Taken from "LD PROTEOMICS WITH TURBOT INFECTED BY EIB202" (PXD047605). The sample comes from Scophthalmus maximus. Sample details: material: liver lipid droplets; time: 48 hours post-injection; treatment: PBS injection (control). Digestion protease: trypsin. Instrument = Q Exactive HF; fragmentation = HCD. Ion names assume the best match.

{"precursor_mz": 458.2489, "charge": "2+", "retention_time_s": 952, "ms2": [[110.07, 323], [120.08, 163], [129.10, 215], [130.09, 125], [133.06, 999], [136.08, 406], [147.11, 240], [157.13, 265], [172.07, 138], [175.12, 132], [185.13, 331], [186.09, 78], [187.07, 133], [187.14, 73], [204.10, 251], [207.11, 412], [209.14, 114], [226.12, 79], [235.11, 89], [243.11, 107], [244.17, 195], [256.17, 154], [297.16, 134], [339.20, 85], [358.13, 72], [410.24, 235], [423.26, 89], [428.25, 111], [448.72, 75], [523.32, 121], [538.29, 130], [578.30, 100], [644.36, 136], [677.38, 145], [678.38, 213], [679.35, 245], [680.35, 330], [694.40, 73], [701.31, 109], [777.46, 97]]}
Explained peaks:
y1: 133.06
b2: 185.13
a2: 157.13
y2: 204.10
b5-H2O: 410.24
b3: 256.17
y2-NH3: 187.07
b6-H2O: 523.32
b5: 428.25
internal GNA: 243.11
y2-H2O: 186.09
y4-NH3: 358.13
Peptide: IAAATIGNAN
Probability correct: 0.99
Modified residues: none
Matched intensity: 38%
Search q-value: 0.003
Order not fixed by the main ion series: I1-A2, A4-T5, I6-N8